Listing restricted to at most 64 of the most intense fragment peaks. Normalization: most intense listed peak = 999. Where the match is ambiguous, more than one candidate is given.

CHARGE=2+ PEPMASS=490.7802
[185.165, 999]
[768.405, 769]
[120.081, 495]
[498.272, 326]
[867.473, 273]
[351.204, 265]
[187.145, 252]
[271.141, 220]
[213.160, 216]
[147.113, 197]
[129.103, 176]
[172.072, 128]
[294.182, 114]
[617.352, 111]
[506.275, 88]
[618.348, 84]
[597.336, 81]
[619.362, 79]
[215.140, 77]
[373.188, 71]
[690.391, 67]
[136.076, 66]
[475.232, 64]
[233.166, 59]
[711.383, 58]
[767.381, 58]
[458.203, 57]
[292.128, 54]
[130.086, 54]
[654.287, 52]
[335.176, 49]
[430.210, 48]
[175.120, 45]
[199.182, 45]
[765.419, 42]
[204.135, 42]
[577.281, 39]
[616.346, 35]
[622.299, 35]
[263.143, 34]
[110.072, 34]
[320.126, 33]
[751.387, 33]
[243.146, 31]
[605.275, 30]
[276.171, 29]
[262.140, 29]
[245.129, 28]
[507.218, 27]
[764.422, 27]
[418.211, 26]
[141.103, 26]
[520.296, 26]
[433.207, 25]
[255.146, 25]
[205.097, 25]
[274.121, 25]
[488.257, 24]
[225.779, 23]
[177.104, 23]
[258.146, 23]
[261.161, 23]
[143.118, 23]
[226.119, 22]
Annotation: 120.081 F immonium | 129.103 y1-H2O | 130.086 y1-NH3 | 147.113 y1 | 172.072 int GN | 177.104 int FG-CO | 185.165 a2 | 205.097 int FG | 213.160 b2 | 271.141 int VGN | 276.171 y2-H2O | 294.182 y2 | 351.204 y3 | 418.211 int GNVF | 498.272 y4 | 597.336 y5 | 711.383 y6 | 768.405 y7 | 867.473 y8
Matches:
  IVGNVFGFK (high, 99%)
Modified residues: none
Chemical formula: C48H73N11O11
Calculated monoisotopic mass: 979.5491 Da
Precursor mass error: -3.3 ppm
Explained intensity: 67%
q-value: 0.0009
Precursor neutral mass: 979.546 Da
Termini: one end was not made by the enzyme
Residues the ladder does not order: none

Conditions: Peptides were produced with trypsin as the protease. How were the ions fragmented? By HCD.